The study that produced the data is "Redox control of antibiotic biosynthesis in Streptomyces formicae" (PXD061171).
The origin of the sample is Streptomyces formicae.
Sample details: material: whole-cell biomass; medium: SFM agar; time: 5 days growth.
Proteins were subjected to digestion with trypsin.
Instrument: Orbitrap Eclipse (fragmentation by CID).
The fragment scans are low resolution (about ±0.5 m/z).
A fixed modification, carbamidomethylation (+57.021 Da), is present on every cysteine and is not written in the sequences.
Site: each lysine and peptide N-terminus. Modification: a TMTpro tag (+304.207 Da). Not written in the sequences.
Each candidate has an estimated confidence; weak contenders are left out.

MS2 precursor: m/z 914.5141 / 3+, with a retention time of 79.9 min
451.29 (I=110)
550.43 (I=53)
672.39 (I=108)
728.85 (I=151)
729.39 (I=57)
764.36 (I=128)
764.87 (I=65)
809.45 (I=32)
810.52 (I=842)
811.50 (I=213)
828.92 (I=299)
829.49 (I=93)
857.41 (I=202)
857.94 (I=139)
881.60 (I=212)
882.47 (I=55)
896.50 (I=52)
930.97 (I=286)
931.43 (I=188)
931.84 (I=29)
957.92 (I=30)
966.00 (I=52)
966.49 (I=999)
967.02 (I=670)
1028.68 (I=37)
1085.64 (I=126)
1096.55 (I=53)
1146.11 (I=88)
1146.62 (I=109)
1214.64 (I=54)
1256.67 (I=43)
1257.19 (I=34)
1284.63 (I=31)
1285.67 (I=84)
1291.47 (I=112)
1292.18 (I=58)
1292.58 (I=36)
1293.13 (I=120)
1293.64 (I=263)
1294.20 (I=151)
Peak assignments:
ion	m/z
y1	451.29
y2	550.43
y4	810.52
y5	881.60
y6	1028.68
y7	1085.64
y8	1214.64
y9	1285.67
b6^2	672.39
b7^2	728.85
b9^2	828.92
b10^2	857.41
b11^2	930.97
b12^2	966.49
b14^2	1096.55
b8^2 or y15-H2O^3	764.36
y4+i	811.50
y5+i	882.47
Putative peptide: EANKEYLAEGFAPYVK
Est. probability: 0.99
PTMs: only the fixed ones | Chemical formula: C109[13C]21H200N22[15N]6O35 | Monoisotopic mass: 2740.5258 Da | Backbone bonds with an ion: 9 of 15 | Order taken from the database: E1-Y6, P13-Y14